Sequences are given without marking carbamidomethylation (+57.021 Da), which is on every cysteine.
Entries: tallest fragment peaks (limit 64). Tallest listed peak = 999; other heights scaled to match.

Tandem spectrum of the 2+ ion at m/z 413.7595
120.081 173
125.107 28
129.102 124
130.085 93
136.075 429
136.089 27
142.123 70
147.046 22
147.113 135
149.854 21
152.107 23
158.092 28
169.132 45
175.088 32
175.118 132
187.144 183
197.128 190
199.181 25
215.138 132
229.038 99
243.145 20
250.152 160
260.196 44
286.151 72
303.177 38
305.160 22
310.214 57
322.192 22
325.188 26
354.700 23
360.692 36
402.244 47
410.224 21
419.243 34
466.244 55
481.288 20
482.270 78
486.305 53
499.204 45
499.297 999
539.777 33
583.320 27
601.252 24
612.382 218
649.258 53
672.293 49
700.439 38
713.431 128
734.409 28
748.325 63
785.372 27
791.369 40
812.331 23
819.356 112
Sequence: LTIPVQR
Certainty: 0.99
Modified residues: none | Calculated mass: 825.5072 Da | Mass error: -3.4 ppm | Share of listed intensity explained: 53% | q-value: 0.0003
Peak labels:
158.09  y1-NH3
175.12  y1
187.14  a2
197.13  b2-H2O
215.14  b2
250.15  y4^2
286.15  y2-NH3
303.18  y2
310.21  b3-H2O
325.19  int(PVQ)
402.24  y3
481.29  y4-H2O
482.27  y4-NH3
499.30  y4
612.38  y5
713.43  y6

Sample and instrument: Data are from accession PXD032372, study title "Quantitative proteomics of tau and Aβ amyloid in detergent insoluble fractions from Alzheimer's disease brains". The origin of the sample is Homo sapiens. Recorded for this sample: material: frontal cortex; clinical group: Alzheimer's disease. The digesting enzyme was trypsin. Spectra were acquired by HCD fragmentation; the instrument was Orbitrap Eclipse.